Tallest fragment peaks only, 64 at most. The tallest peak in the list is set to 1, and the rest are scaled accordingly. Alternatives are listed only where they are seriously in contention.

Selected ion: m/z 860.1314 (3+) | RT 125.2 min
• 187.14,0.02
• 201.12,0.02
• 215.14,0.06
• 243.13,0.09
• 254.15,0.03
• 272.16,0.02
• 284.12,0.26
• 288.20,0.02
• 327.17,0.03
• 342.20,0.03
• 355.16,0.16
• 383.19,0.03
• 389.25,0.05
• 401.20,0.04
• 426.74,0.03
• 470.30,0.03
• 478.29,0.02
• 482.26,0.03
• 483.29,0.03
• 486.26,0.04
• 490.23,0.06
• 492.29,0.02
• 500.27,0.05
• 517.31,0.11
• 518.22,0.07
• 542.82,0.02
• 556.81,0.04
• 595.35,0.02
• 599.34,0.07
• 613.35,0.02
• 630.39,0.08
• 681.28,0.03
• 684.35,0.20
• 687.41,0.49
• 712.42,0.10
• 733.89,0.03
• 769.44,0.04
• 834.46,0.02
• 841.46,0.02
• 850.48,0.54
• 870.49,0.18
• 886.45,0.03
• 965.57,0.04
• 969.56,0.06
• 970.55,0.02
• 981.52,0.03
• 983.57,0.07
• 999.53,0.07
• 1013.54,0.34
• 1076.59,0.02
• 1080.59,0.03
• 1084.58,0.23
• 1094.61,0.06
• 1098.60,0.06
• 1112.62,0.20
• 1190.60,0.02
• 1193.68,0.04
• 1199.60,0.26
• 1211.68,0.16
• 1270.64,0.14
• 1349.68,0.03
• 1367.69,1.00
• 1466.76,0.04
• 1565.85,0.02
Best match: IEKDLLGTLEVPADAYYGIQTLR
Conf.: secure, 99%
Formula: C117H188N28O37
Calculated monoisotopic mass: 2577.3690 Da
Precursor error: +1.3 ppm
Bond coverage: 19 of 22
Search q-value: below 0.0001
Source protein: Aspartate ammonia-lyase (aspA, Q9HTD7)
Species: Pseudomonas aeruginosa
Assigned peaks: 215.14 = a2; 243.13 = b2; 254.15 = LGT-H2O internal; 272.16 = LGT internal; 284.12 = PAD internal; 288.20 = y2; 342.20 = DLL internal; 355.16 = PADA internal; 383.19 = VPAD internal; 389.25 = y3; 401.20 = GTLE internal; 426.74 = b8-H2O²⁺; 470.30 = KDLL internal; 483.29 = b9-H2O²⁺; 486.26 = b4; 492.29 = b9²⁺; 517.31 = y4; 518.22 = PADAY internal; 556.81 = b10²⁺; 599.34 = b5; 630.39 = y5; 681.28 = PADAYY internal; 684.35 = y12²⁺; 687.41 = y6; 712.42 = b6; 733.89 = y13²⁺; 769.44 = b7; 850.48 = y7; 870.49 = b8; 965.57 = b9-H2O; 981.52 = y18-H2O²⁺; 983.57 = b9; 1013.54 = y8; 1084.58 = y9; 1094.61 = b10-H2O; 1112.62 = b10; 1193.68 = b11-H2O; 1199.60 = y10; 1211.68 = b11; 1270.64 = y11; 1349.68 = y12-H2O; 1367.69 = y12; 1466.76 = y13; 1565.85 = b15

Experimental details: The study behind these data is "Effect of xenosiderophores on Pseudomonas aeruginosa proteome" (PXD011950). Material from Pseudomonas aeruginosa PAO1 was analysed. Sample conditions: strain: PAO1; material: cell lysate; medium: iron-starvation medium. Enzyme used for proteolysis: trypsin. The instrument in this experiment was Q Exactive.